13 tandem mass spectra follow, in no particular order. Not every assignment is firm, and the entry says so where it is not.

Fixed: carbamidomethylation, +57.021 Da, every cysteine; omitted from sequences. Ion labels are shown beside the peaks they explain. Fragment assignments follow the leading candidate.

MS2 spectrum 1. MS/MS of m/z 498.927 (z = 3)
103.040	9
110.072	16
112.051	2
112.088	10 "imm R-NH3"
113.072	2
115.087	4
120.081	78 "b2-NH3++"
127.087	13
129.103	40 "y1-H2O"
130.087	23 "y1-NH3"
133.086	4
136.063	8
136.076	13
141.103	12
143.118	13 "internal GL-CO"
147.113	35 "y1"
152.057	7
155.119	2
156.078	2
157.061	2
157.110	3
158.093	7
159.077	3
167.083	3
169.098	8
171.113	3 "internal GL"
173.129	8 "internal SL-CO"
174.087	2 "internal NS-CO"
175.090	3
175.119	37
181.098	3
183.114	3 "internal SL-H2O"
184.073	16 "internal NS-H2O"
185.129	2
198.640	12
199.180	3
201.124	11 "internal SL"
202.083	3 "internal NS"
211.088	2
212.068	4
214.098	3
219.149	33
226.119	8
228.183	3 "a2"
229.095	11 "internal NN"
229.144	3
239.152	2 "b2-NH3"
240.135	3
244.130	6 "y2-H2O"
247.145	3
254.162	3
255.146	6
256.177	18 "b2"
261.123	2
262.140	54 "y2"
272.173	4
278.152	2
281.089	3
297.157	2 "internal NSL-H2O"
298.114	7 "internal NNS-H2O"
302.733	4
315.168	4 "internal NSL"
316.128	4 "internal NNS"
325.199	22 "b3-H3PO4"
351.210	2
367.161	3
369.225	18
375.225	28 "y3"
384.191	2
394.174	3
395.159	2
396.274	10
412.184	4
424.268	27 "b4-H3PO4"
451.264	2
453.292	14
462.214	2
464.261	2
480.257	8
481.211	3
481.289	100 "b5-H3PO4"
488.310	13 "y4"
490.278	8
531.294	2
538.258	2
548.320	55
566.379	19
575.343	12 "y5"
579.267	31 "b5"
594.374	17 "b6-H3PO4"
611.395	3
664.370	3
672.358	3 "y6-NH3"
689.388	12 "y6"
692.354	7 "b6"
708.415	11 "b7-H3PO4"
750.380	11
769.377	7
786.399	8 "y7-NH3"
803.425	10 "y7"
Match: RVS[Phospho]VGLNNSLIDK - firm
Elemental formula: C60H108N19O23P; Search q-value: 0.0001; Residues whose order the peaks leave open: R1-V2, S3-G5

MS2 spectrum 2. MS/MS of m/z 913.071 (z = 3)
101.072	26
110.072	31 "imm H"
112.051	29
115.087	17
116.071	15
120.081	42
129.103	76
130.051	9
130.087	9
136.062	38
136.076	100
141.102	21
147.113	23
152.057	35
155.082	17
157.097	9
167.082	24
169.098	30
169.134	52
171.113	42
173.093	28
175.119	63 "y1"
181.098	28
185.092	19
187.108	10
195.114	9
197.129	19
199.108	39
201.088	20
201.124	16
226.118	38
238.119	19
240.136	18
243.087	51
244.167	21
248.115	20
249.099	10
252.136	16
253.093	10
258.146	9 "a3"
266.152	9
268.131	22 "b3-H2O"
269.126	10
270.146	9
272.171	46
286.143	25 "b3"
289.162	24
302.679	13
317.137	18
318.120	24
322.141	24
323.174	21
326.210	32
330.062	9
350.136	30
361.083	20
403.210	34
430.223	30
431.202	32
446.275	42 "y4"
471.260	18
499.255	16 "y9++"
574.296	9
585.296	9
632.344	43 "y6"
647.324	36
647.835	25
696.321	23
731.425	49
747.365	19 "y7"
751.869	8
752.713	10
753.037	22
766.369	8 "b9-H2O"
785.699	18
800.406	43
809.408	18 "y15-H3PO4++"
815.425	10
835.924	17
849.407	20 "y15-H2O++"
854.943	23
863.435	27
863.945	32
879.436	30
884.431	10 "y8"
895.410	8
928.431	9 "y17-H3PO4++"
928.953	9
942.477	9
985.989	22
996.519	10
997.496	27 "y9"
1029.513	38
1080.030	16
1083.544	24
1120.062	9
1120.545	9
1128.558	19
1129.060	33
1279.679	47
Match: DGLPTSGGVS[Phospho]APS[Phospho]RPNSIHDADAISR - speculative / DGLPTSGGVS[Phospho]APSRPNS[Phospho]IHDADAISR - speculative / DGLPTSGGVSAPS[Phospho]RPNS[Phospho]IHDADAISR - speculative
Positional isomers that this scan does not fully resolve.

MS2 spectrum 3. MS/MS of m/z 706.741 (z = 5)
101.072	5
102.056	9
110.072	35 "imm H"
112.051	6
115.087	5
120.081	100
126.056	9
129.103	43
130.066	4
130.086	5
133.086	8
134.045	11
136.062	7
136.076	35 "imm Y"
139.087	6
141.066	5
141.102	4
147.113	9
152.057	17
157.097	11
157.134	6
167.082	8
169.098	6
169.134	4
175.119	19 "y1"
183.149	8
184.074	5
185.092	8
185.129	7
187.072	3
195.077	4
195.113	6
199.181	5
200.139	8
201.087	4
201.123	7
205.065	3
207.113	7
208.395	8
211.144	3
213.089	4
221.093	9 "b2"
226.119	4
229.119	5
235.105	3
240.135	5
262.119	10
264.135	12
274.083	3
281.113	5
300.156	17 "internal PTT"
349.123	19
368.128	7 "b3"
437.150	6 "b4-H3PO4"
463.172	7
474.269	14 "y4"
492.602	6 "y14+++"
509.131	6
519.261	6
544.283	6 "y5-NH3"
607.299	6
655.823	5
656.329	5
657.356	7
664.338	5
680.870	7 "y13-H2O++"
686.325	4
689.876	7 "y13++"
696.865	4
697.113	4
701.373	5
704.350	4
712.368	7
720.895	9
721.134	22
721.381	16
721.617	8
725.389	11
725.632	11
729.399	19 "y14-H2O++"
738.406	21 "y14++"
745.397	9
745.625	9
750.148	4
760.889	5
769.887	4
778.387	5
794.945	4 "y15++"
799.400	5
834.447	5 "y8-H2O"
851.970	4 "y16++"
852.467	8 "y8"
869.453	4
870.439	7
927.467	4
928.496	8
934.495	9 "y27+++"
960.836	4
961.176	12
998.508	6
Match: YGM[Oxidation]S[Phospho]PPPSATGSRPAHHNLPPVSSRPPPSPTTR - fair / YGM[Oxidation]SPPPS[Phospho]ATGSRPAHHNLPPVSSRPPPSPTTR - speculative / YGM[Oxidation]SPPPSATGS[Phospho]RPAHHNLPPVSSRPPPSPTTR - speculative / YGM[Oxidation]SPPPSAT[Phospho]GSRPAHHNLPPVSSRPPPSPTTR - speculative
Positional isomers that this scan does not fully resolve.

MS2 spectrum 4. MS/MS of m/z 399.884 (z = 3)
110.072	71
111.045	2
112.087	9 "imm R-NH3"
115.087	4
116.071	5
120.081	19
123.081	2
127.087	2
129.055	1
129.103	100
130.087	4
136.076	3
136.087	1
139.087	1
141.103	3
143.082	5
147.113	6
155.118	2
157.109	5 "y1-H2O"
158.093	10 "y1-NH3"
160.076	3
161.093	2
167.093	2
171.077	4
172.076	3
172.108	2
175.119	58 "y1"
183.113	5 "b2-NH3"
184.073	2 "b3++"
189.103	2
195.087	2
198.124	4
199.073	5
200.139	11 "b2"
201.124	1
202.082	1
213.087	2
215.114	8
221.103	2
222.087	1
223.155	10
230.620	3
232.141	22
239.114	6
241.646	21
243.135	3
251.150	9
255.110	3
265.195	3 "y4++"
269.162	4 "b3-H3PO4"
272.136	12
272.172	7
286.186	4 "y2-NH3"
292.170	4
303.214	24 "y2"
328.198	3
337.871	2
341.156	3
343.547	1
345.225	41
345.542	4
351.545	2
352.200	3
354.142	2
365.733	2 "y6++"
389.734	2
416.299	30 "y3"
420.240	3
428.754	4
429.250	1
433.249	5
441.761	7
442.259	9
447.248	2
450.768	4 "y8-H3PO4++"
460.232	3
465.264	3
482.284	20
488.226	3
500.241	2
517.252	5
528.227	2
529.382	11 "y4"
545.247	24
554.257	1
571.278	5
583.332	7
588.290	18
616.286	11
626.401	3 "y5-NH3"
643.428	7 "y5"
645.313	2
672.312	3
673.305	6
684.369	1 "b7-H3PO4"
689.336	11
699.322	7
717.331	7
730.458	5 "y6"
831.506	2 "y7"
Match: AKS[Phospho]TSNLLKR - firm
Elemental formula: C47H89N16O18P; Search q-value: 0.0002; Residues whose order the peaks leave open: A1-K2

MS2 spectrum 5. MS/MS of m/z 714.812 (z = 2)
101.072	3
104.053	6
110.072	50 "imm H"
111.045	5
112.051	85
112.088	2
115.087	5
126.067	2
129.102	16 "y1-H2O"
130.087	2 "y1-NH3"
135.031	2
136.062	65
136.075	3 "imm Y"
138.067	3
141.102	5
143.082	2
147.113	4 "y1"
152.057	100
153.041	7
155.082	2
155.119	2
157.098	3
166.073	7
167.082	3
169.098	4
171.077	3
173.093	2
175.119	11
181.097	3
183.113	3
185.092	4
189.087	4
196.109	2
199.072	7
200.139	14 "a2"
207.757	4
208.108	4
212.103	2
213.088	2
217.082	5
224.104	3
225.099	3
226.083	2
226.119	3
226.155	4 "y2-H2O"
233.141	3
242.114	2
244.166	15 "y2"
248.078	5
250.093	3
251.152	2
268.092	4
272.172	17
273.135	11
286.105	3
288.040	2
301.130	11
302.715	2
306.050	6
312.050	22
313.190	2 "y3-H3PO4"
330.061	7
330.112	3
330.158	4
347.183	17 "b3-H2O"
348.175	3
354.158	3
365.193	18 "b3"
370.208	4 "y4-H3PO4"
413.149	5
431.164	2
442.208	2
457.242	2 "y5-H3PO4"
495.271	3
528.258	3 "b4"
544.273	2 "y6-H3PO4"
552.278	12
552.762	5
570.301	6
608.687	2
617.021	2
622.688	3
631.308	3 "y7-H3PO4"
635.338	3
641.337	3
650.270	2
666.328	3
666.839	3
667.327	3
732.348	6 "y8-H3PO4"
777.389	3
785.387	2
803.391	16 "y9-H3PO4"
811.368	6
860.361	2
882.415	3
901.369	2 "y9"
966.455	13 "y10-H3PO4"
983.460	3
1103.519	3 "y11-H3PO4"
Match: NIHYATSSSGS[Phospho]PK - good / NIHYATSSS[Phospho]GSPK - speculative
Positional isomers that this scan does not fully resolve.
Elemental formula: C57H90N17O24P; Residues whose order the peaks leave open: N1-H3, A5-S11

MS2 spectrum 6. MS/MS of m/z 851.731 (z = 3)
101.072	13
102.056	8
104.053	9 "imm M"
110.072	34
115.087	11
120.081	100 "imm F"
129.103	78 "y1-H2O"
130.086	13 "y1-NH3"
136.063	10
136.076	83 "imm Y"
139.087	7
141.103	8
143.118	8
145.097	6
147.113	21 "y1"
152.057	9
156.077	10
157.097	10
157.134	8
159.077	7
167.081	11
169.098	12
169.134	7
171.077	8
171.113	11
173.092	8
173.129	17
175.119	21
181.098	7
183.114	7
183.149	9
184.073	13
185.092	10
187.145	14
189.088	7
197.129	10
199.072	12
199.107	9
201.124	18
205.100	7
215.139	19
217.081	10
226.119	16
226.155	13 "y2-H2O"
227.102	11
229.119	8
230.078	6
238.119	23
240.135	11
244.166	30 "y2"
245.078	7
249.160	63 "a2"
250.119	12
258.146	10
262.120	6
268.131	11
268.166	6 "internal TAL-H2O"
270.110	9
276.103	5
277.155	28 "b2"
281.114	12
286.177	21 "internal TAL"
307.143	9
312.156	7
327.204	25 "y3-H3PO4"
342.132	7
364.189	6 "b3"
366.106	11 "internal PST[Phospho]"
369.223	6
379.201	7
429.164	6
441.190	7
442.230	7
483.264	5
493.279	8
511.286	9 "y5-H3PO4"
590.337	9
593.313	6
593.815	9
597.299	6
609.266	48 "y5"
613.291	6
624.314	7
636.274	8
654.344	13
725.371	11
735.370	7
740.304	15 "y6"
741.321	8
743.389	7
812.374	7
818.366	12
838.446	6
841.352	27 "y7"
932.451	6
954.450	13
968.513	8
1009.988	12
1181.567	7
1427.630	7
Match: YLSTGTLDNFSLDTALTMPST[Phospho]PK - good / YLSTGTLDNFSLDTALTMPS[Phospho]TPK - speculative
Positional isomers that this scan does not fully resolve.
Elemental formula: C109H174N25O41PS; Residues whose order the peaks leave open: Y1-L2, T4-L16, P19-T21

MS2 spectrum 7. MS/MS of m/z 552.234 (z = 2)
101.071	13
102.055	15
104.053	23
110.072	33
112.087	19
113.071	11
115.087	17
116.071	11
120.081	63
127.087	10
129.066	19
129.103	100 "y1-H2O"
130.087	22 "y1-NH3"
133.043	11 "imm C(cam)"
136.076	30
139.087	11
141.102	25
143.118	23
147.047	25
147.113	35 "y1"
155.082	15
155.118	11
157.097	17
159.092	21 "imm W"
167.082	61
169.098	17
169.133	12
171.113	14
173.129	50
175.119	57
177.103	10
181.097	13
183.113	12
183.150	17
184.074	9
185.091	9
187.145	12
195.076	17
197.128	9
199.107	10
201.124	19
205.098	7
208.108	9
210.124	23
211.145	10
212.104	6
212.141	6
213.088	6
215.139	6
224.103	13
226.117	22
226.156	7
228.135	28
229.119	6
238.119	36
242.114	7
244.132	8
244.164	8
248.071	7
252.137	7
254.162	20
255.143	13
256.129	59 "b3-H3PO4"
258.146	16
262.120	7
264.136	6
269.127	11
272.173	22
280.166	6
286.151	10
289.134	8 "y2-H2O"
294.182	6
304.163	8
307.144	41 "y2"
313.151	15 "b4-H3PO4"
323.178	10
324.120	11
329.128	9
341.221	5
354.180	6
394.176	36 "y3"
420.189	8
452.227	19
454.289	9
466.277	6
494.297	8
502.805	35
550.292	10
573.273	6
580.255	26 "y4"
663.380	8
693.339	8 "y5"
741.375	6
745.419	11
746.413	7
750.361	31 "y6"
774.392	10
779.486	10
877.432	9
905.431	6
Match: SS[Phospho]VGIWSCK - fair / S[Phospho]SVGIWSCK - speculative
Positional isomers that this scan does not fully resolve.

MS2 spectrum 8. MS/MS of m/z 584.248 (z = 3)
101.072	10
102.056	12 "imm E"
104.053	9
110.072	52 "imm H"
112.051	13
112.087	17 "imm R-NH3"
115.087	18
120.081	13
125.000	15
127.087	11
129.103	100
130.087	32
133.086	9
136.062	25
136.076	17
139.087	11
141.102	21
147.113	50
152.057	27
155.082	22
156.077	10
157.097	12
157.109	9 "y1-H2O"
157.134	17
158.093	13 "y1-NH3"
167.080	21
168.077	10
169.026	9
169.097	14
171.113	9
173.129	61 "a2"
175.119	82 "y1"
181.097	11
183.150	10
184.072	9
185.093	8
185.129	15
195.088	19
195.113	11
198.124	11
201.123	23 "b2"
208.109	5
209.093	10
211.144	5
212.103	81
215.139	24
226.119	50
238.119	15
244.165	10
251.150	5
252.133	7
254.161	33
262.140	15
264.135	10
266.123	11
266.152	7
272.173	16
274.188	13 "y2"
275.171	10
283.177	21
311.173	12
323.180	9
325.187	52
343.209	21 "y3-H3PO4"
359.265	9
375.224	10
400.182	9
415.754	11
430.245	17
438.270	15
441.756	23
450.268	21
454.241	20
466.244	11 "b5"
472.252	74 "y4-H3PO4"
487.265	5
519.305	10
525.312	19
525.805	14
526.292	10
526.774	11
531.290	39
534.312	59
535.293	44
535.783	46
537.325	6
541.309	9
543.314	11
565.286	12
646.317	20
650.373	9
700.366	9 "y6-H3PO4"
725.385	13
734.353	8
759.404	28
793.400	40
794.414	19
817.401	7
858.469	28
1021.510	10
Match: SIGHAEEDNDLES[Phospho]VR - firm
Elemental formula: C67H108N21O32P; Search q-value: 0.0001; Residues whose order the peaks leave open: S1-I2, G3-A5, E6-S13

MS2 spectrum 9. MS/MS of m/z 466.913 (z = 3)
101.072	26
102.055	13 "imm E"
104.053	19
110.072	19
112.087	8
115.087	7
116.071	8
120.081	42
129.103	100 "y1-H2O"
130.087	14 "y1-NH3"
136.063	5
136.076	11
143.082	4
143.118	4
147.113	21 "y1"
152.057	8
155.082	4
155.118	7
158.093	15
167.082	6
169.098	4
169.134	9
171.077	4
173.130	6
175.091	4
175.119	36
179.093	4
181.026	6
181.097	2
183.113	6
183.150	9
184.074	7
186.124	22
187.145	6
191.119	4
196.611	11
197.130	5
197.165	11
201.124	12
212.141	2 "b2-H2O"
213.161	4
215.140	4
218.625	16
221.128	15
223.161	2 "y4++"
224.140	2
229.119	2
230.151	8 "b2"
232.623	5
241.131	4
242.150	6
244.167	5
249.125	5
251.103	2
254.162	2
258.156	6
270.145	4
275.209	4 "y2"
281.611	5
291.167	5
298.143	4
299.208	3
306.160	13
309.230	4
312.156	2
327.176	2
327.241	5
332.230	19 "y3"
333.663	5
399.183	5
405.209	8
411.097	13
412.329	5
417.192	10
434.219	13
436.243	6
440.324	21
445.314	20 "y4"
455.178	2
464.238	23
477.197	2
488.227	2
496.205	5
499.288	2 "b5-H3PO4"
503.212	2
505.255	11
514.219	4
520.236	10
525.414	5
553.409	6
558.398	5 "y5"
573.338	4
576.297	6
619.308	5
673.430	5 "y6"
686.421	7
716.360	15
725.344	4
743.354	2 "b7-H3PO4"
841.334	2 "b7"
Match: TKS[Phospho]SLEDILGKK - tentative / TKSS[Phospho]LEDILGKK - speculative / T[Phospho]KSSLEDILGKK - speculative
Positional isomers that this scan does not fully resolve.

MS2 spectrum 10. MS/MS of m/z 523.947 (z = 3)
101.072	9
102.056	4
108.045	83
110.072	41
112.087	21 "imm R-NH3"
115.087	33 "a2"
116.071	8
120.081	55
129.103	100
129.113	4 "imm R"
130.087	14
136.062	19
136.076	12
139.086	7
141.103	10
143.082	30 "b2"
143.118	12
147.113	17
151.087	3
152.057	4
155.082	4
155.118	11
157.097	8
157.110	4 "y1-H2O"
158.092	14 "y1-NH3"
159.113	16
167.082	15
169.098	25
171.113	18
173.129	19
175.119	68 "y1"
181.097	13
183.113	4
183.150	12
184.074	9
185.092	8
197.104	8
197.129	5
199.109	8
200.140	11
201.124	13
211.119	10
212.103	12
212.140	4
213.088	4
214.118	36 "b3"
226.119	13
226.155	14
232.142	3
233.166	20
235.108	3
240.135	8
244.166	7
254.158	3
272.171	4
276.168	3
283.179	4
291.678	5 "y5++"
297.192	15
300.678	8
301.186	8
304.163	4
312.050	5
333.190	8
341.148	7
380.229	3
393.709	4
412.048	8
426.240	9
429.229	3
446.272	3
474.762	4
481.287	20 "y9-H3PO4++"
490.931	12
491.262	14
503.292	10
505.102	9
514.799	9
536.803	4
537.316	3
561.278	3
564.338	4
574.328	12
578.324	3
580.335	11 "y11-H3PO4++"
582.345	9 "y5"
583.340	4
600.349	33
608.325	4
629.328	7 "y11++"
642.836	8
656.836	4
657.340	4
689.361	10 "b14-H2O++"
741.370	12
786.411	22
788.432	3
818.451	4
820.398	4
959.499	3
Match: AAAVPTPKAT[Phospho]PPGRR - good
Elemental formula: C65H113N22O21P; Residues whose order the peaks leave open: P5-T10, P11-R14

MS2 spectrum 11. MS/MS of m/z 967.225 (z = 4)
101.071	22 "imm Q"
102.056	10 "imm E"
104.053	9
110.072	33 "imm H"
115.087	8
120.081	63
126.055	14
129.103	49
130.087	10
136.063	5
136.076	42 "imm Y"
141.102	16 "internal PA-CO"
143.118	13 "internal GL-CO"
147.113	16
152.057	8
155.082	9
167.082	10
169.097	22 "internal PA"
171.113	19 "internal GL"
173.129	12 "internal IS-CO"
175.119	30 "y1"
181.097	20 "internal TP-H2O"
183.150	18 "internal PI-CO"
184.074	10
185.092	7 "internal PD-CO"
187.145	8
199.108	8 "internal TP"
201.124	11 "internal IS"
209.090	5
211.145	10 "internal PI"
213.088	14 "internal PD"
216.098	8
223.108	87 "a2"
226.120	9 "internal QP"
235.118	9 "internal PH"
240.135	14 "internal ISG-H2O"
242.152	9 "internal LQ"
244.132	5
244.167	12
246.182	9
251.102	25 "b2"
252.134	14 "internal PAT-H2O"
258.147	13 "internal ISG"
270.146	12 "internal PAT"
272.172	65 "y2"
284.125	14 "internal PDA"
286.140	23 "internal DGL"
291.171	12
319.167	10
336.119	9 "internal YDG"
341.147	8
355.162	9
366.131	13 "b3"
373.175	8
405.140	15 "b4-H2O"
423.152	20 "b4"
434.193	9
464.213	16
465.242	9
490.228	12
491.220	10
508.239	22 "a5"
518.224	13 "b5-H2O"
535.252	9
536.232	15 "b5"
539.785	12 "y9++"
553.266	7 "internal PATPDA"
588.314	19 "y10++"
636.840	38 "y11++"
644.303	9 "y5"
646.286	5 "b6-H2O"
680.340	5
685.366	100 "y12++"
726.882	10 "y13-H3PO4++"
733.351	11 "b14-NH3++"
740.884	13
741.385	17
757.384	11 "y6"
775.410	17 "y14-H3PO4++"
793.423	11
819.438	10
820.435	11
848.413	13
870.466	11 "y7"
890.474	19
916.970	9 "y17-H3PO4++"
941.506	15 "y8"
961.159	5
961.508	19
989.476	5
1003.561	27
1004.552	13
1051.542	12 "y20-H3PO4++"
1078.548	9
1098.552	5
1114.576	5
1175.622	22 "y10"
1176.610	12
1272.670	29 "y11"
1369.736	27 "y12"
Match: SYDGLQPISGVLDHALPATPDAPT[Phospho]PPPHALLNEEPR - firm
Elemental formula: C169H262N45O57P; Residues whose order the peaks leave open: S1-Y2, Q6-T24, N32-E34

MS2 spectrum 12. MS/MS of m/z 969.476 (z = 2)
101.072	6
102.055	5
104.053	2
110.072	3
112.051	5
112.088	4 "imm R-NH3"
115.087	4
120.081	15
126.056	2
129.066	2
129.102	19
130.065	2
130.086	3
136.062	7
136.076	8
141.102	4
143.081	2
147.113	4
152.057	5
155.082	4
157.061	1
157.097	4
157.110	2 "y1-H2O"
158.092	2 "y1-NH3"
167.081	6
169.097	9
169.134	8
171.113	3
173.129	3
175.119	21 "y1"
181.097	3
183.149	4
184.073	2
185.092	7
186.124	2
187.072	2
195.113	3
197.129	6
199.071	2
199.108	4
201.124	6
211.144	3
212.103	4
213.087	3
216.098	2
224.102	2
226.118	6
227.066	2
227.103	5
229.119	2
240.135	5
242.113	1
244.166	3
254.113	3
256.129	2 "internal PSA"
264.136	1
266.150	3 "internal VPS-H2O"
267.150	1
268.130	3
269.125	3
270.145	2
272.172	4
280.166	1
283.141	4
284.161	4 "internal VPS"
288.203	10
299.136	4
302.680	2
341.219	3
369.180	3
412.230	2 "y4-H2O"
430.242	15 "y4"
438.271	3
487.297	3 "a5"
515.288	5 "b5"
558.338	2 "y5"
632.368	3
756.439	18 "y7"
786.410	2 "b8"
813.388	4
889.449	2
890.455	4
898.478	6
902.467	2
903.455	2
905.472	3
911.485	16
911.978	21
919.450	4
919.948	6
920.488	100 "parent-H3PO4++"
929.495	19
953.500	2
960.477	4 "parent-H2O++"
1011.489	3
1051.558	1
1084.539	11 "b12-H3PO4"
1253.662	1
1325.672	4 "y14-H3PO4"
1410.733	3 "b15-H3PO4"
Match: RTSAVPSSTGAS[Phospho]PTKPSAR - fair / RTSAVPSST[Phospho]GASPTKPSAR - speculative
Positional isomers that this scan does not fully resolve.

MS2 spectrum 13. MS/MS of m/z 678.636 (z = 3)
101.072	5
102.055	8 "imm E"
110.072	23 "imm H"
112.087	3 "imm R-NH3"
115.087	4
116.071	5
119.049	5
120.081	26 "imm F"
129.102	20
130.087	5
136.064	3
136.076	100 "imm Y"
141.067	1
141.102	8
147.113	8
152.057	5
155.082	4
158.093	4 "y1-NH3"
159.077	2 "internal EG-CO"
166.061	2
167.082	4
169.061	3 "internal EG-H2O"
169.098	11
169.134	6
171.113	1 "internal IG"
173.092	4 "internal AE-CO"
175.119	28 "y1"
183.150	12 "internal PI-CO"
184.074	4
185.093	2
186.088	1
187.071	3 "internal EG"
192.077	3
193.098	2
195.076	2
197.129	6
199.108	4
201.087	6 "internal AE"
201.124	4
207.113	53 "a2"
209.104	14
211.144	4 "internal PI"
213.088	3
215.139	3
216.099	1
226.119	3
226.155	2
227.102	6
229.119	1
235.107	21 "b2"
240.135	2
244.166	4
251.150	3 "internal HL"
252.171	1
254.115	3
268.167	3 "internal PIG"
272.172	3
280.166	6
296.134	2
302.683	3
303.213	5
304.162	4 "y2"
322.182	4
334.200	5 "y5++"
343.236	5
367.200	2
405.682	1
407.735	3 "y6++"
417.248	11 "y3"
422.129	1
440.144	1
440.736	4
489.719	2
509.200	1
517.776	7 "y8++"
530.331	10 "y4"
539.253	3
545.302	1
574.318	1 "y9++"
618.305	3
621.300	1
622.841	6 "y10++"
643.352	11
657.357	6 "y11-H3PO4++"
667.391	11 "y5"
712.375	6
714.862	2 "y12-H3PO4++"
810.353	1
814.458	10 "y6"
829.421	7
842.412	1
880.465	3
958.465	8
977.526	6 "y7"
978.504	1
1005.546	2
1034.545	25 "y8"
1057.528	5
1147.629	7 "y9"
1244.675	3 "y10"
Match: YAEGSDS[Phospho]PIGYFHLLER - firm
Elemental formula: C89H129N22O31P; Residues whose order the peaks leave open: Y1-A2, E3-S7

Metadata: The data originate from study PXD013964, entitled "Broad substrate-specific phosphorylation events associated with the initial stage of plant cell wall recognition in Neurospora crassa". This sample is of Neurospora crassa origin. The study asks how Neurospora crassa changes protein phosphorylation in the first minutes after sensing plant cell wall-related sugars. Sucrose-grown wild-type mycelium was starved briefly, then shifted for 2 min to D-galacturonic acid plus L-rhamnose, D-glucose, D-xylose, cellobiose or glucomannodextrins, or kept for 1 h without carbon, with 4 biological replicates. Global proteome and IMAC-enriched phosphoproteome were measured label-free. Digested with trypsin. Note that the instrument was Q Exactive.